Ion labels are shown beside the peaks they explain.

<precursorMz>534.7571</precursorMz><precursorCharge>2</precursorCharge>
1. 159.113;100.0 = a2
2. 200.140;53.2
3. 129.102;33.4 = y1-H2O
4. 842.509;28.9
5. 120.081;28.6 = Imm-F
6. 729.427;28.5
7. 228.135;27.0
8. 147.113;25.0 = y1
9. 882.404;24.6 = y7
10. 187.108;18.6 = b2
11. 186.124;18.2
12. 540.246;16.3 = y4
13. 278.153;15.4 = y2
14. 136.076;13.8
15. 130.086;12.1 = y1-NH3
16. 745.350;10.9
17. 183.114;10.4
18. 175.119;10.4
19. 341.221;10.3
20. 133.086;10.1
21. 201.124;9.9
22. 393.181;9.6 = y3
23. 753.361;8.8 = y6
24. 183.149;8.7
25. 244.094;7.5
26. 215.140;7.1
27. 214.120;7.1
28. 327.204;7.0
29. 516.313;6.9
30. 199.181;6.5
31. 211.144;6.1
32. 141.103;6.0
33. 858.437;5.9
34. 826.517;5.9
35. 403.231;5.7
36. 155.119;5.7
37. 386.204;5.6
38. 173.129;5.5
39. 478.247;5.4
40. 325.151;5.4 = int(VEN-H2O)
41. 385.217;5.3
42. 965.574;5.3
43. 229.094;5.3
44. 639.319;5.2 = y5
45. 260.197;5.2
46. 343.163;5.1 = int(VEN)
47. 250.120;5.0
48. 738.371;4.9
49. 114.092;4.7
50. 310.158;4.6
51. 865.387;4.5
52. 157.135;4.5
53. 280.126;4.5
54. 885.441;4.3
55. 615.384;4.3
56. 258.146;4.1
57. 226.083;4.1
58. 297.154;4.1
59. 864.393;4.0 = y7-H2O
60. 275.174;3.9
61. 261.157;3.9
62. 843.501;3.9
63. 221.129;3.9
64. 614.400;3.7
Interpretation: SVENVFDMK - 0.99
Calculated monoisotopic mass: 1067.4957 Da | Backbone bonds with an ion: 7 of 8 | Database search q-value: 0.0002 | Order not fixed by the main ion series: S1-V2
Likely interfering peptide: NLINVIQQK, 2+, precursor 535.32. Ions: b2 228.14, y2 275.17, b3 341.22, y3 403.23, y4 516.31, y5 615.38, y6 729.43, y7 842.51

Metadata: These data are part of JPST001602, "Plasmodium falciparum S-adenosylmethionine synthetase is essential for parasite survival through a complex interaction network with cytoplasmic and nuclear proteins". Sample conditions: organism: Plasmodium falciparum; strain: NF54; extract: streptavidin pull-down of biotinylated proteins; method: nanoLC-MS/MS Orbitrap Exploris 480 DDA positive mode. The protease used was trypsin. Acquired with HCD fragmentation.